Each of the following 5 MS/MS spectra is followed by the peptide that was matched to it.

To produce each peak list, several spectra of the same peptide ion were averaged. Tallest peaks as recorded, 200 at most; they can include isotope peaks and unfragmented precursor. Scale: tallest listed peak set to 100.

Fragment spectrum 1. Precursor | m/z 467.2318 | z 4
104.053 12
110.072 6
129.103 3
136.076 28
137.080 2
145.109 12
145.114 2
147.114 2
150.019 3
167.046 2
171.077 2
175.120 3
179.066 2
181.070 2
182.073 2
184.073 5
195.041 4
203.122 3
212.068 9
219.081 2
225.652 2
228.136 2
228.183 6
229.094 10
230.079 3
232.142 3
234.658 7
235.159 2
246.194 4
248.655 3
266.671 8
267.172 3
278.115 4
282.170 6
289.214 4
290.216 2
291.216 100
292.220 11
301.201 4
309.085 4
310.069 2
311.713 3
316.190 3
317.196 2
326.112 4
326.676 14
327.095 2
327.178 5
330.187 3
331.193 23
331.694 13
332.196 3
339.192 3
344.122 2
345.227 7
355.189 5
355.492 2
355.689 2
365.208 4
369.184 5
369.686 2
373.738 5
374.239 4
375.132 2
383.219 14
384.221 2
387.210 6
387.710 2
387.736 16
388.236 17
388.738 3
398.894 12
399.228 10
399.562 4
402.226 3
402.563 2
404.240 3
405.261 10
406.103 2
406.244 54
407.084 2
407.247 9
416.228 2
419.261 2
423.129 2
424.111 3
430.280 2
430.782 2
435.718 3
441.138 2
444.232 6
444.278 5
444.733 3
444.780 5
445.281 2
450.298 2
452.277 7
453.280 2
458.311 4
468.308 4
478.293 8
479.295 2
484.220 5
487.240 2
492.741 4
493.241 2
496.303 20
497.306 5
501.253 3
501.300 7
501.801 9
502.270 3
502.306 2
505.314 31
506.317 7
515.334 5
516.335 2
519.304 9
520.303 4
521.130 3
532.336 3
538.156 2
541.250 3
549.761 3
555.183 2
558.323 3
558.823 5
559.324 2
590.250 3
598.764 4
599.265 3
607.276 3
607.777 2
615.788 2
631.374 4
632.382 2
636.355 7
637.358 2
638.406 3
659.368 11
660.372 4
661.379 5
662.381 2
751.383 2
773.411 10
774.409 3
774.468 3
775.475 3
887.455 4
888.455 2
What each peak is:
m/z 291.216: y1 +K[iTRAQ4plex]
m/z 406.244: y2 +D
m/z 505.314: y3 +V
m/z 636.355: y4 +M
m/z 751.383: y5 +D
m/z 282.170: b1 +[iTRAQ4plex]-H
m/z 383.219: b2 +T
m/z 496.303: b3 +L
m/z 248.655: b3++
m/z 659.368: b4 +Y
m/z 330.187: b4++
m/z 773.411: b5 +N
m/z 387.210: b5++
m/z 887.455: b6 +N
m/z 444.232: b6++
m/z 501.253: b7++ +N
m/z 615.788: b9++ +ND
m/z 388.236: y2-H2O
m/z 365.208: b2-H2O
m/z 478.293: b3-H2O
m/z 435.718: b6-NH3++
m/z 492.741: b7-NH3++
m/z 549.761: b8-NH3++
m/z 607.276: b9-NH3++
m/z 631.374: a4
m/z 229.094: int NN
m/z 230.079: int ND
m/z 278.115: int YN
m/z 344.122: int NND
m/z 104.053: Imm-M
m/z 110.072: Imm-H
m/z 136.076: Imm-Y
m/z 145.109: whole tag
m/z 137.080: Imm-Y M+1
m/z 292.220: y1 M+1
m/z 384.221: b2 M+1
m/z 387.710: b5++ M+1
m/z 407.247: y2 M+1
m/z 444.733: b6++ M+1
m/z 479.295: b3-H2O M+1
m/z 493.241: b7-NH3++ M+1
m/z 497.306: b3 M+1
m/z 506.317: y3 M+1
m/z 607.777: b9-NH3++ M+1
m/z 632.382: a4 M+1
m/z 637.358: y4 M+1
m/z 660.372: b4 M+1
m/z 774.409: b5 M+1
m/z 888.455: b6 M+1
Match: [iTRAQ4plex]-HTLYNNNNDMVDK[iTRAQ4plex], 99%

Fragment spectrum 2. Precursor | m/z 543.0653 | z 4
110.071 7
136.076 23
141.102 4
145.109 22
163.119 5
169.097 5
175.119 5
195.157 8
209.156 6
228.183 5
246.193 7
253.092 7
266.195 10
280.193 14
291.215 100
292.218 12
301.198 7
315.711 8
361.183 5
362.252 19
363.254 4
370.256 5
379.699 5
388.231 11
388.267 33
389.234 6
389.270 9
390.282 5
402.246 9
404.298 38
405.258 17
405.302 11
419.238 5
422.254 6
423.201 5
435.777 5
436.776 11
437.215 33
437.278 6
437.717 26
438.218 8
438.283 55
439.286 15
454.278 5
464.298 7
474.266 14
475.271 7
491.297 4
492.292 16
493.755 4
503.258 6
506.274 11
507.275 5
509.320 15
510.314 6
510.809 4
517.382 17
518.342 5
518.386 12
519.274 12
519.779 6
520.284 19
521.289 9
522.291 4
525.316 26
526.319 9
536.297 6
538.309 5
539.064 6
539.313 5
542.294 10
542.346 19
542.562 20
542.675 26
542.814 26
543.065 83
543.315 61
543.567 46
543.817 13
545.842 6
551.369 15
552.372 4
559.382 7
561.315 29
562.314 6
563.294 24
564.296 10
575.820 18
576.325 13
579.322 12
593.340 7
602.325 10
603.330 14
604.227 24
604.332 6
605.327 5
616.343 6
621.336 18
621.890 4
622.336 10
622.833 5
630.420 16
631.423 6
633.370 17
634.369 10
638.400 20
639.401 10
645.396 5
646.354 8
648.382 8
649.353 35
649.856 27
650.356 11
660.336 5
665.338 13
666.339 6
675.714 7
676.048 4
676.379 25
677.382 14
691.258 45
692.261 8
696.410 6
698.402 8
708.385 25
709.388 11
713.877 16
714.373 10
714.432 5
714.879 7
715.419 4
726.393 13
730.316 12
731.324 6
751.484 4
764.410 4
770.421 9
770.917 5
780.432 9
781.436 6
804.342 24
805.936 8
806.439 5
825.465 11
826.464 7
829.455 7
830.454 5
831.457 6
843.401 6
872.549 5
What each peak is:
m/z 291.215: y1 +K[iTRAQ4plex]
m/z 362.252: y2 +A
m/z 491.297: y3 +E
m/z 519.274: y7++
m/z 575.820: y8++ +L
m/z 649.353: y9++ +F
m/z 713.877: y10++ +E
m/z 770.421: y11++ +L
m/z 805.936: y12++ +A
m/z 561.315: y13+++ +A
m/z 209.156: b1++ +[iTRAQ4plex]-K[iTRAQ4plex]
m/z 559.382: b3 +AA
m/z 280.193: b3++
m/z 630.420: b4 +A
m/z 315.711: b4++
m/z 872.549: b6 +LE
m/z 436.776: b6++
m/z 510.314: b7++ +F
m/z 603.330: b13+++
m/z 474.266: y3-NH3
m/z 602.325: y4-H2O
m/z 831.457: b12-NH3++
m/z 543.065: prec++++
m/z 145.109: whole tag
m/z 292.218: y1 M+1
m/z 363.254: y2 M+1
m/z 437.278: b6++ M+1
m/z 475.271: y3-NH3 M+1
m/z 510.809: b7++ M+1
m/z 519.779: y7++ M+1
m/z 543.315: prec++++ M+1
m/z 543.567: prec++++ M+2
m/z 543.817: prec++++ M+3
m/z 576.325: y8++ M+1
m/z 631.423: b4 M+1
m/z 649.856: y9++ M+1
m/z 650.356: y9++ M+2
m/z 714.373: y10++ M+1
m/z 714.879: y10++ M+2
m/z 770.917: y11++ M+1
m/z 806.439: y12++ M+1
Match: [iTRAQ4plex]-K[iTRAQ4plex]AAALEFLNRFEEAK[iTRAQ4plex], 99%

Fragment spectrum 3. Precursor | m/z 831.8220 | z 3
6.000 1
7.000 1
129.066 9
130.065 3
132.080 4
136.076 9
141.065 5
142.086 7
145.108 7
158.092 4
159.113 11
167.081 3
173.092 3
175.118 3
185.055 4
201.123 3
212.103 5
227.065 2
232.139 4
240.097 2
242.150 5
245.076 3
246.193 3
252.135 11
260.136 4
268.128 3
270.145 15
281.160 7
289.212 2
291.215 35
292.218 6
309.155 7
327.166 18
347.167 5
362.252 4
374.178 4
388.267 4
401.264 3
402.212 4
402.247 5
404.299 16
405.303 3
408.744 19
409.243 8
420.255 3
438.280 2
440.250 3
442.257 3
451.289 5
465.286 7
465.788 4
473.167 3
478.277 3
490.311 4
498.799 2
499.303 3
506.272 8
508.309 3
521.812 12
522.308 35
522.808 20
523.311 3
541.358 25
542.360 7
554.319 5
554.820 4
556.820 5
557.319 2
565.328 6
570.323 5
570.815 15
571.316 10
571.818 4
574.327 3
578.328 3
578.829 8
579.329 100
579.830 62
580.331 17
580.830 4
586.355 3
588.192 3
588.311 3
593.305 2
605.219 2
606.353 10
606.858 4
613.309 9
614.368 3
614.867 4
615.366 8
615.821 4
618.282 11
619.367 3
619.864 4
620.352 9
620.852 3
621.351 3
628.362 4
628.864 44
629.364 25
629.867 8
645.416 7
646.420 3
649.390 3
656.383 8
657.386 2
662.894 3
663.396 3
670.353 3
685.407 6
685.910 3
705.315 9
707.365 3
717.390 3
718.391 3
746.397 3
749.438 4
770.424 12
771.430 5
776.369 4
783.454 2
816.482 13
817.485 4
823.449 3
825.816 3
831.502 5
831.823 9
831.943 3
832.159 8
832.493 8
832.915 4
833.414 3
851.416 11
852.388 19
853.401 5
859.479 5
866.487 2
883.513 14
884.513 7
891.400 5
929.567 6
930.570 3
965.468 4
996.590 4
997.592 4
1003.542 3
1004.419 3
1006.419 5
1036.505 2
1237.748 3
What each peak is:
m/z 291.215: y1 +K[iTRAQ4plex]
m/z 404.299: y2 +L
m/z 541.358: y3 +H
m/z 656.383: y4 +D
m/z 770.424: y5 +N
m/z 883.513: y6 +L
m/z 442.257: y6++
m/z 996.590: y7 +I
m/z 498.799: y7++
m/z 1237.748: y9 +IQ
m/z 619.367: y9++
m/z 645.416: b3 +[iTRAQ4plex]-K[iTRAQ4plex]VE
m/z 816.482: b5 +GN
m/z 408.744: b5++
m/z 929.567: b6 +I
m/z 465.286: b6++
m/z 522.308: b7++ +N
m/z 579.329: b8++ +N
m/z 628.864: b9++ +V
m/z 685.407: b10++ +I
m/z 749.438: b11++ +Q
m/z 866.487: y6-NH3
m/z 554.319: y8-NH3++
m/z 570.323: b8-H2O++
m/z 570.815: b8-NH3++
m/z 619.864: b9-H2O++
m/z 620.352: b9-NH3++
m/z 825.816: prec-H2O+++
m/z 831.823: prec+++
m/z 242.150: int IQ
m/z 145.108: whole tag
m/z 292.218: y1 M+1
m/z 405.303: y2 M+1
m/z 409.243: b5++ M+1
m/z 465.788: b6++ M+1
m/z 499.303: y7++ M+1
m/z 522.808: b7++ M+1
m/z 523.311: b7++ M+2
m/z 542.360: y3 M+1
m/z 554.820: y8-NH3++ M+1
m/z 571.316: b8-NH3++ M+1
m/z 571.818: b8-NH3++ M+2
m/z 579.830: b8++ M+1
m/z 580.331: b8++ M+2
m/z 580.830: b8++ M+3
m/z 620.852: b9-NH3++ M+1
m/z 621.351: b9-NH3++ M+2
m/z 629.364: b9++ M+1
m/z 629.867: b9++ M+2
m/z 646.420: b3 M+1
m/z 657.386: y4 M+1
m/z 685.910: b10++ M+1
m/z 771.430: y5 M+1
m/z 817.485: b5 M+1
m/z 832.159: prec+++ M+1
m/z 832.493: prec+++ M+2
m/z 884.513: y6 M+1
m/z 930.570: b6 M+1
m/z 997.592: y7 M+1
Match: [iTRAQ4plex]-K[iTRAQ4plex]VEGNINNVIQILNDHLK[iTRAQ4plex], 99%

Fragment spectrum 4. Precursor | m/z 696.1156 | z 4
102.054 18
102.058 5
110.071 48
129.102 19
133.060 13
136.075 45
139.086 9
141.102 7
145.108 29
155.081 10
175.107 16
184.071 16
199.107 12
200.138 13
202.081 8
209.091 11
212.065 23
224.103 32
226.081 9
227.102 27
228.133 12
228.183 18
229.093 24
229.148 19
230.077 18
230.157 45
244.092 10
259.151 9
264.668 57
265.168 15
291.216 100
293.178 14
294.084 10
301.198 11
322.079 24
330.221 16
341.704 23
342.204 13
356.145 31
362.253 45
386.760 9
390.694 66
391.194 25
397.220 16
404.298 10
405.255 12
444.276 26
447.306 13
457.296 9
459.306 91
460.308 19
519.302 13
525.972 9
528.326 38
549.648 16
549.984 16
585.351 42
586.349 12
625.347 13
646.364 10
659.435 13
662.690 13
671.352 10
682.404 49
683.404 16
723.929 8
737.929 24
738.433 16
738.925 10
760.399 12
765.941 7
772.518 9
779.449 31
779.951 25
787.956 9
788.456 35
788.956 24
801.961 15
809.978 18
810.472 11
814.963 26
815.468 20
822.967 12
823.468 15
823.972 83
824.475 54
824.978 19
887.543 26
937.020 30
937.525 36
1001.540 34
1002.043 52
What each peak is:
m/z 291.216: y1 +K[iTRAQ4plex]
m/z 362.253: y2 +A
m/z 459.306: y3 +P
m/z 230.157: y3++
m/z 390.694: y6++ +PGS[Phospho]
m/z 659.435: b3 +[iTRAQ4plex]-K[iTRAQ4plex]LE
m/z 330.221: b3++
m/z 772.518: b4 +L
m/z 386.760: b4++
m/z 887.543: b5 +D
m/z 444.276: b5++
m/z 737.929: b9++
m/z 788.456: b10++ +T
m/z 525.972: b10+++
m/z 823.972: b11++ +A
m/z 549.648: b11+++
m/z 937.020: b13++ +PE
m/z 1001.540: b14++ +E
m/z 528.326: y4-H3PO4
m/z 264.668: y4-H3PO4++
m/z 585.351: y5-H3PO4
m/z 293.178: y5-H3PO4++
m/z 682.404: y6-H3PO4
m/z 341.704: y6-H3PO4++
m/z 779.449: b10-H2O++
m/z 814.963: b11-H2O++
m/z 155.081: int PG
m/z 199.107: int PE-CO
m/z 209.091: int PE-H2O
m/z 227.102: int PE
m/z 322.079: int PGS[Phospho]
m/z 356.145: int PEE
m/z 102.054: Imm-E
m/z 145.108: whole tag
m/z 265.168: y4-H3PO4++ M+1
m/z 342.204: y6-H3PO4++ M+1
m/z 391.194: y6++ M+1
m/z 460.308: y3 M+1
m/z 549.984: b11+++ M+1
m/z 586.349: y5-H3PO4 M+1
m/z 683.404: y6-H3PO4 M+1
m/z 738.433: b9++ M+1
m/z 738.925: b9++ M+2
m/z 779.951: b10-H2O++ M+1
m/z 788.956: b10++ M+1
m/z 815.468: b11-H2O++ M+1
m/z 824.475: b11++ M+1
m/z 824.978: b11++ M+2
m/z 937.525: b13++ M+1
m/z 1002.043: b14++ M+1
Match: [iTRAQ4plex]-K[iTRAQ4plex]LELDGEK[iTRAQ4plex]ETAPEEPGS[Phospho]PAK[iTRAQ4plex], 99%

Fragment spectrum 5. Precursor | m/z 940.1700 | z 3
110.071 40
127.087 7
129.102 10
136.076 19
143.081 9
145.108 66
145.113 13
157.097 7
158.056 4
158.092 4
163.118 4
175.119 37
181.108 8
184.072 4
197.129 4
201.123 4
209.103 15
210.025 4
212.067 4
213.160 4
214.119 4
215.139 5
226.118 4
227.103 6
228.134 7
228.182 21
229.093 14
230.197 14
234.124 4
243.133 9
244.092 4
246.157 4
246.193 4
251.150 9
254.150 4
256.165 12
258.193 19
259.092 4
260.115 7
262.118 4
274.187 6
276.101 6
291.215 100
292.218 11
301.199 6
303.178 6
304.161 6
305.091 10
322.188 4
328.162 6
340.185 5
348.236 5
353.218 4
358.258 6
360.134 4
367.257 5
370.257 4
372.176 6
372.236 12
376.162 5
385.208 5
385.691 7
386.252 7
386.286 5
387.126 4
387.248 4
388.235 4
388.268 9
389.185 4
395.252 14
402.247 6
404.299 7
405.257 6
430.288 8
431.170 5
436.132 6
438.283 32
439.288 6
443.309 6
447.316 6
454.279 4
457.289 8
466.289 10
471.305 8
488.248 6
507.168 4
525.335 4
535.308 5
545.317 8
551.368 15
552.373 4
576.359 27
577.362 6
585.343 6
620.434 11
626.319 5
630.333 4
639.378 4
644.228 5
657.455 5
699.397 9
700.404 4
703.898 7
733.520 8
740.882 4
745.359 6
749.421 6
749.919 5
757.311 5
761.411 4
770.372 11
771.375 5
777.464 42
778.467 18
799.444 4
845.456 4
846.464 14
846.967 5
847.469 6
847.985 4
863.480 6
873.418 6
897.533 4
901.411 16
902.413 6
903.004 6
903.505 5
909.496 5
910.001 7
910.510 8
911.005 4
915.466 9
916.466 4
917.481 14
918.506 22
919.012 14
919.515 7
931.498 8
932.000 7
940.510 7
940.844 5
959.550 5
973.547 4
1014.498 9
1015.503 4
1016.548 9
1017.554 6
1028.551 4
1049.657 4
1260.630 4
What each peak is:
m/z 291.215: y1 +K[iTRAQ4plex]
m/z 438.283: y2 +F
m/z 551.368: y3 +L
m/z 777.464: y5 +PE
m/z 1049.657: y6 +K[iTRAQ4plex]
m/z 525.335: y6++
m/z 639.378: y8++ +NN
m/z 703.898: y9++ +E
m/z 761.411: y10++ +D
m/z 846.464: y12++ +GI
m/z 903.004: y13++ +I
m/z 959.550: y14++ +I
m/z 258.193: b1 +[iTRAQ4plex]-L
m/z 395.252: b2 +H
m/z 466.289: b3 +A
m/z 626.319: b4 +C[Carbamidomethyl]
m/z 770.372: b6 +SG
m/z 385.691: b6++
m/z 901.411: b7 +M
m/z 1014.498: b8 +I
m/z 274.187: y1-NH3
m/z 1016.548: y15-NH3++
m/z 230.197: a1
m/z 367.257: a2
m/z 873.418: a7
m/z 276.101: int SGM
m/z 305.091: int C[Carbamidomethyl]SG
m/z 340.185: int PEL
m/z 389.185: int SGMI
m/z 436.132: int C[Carbamidomethyl]SGM
m/z 630.333: int ENNK[iTRAQ4plex]
m/z 110.071: Imm-H
m/z 145.108: whole tag
m/z 292.218: y1 M+1
m/z 439.288: y2 M+1
m/z 552.373: y3 M+1
m/z 771.375: b6 M+1
m/z 778.467: y5 M+1
m/z 846.967: y12++ M+1
m/z 847.469: y12++ M+2
m/z 847.985: y12++ M+3
m/z 902.413: b7 M+1
m/z 903.505: y13++ M+1
m/z 1015.503: b8 M+1
Match: [iTRAQ4plex]-LHAC[Carbamidomethyl]SGMIIGIDENNK[iTRAQ4plex]PELFK[iTRAQ4plex], 99%

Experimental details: The specimen is from Plasmodium falciparum. Fragmentation technique: HCD.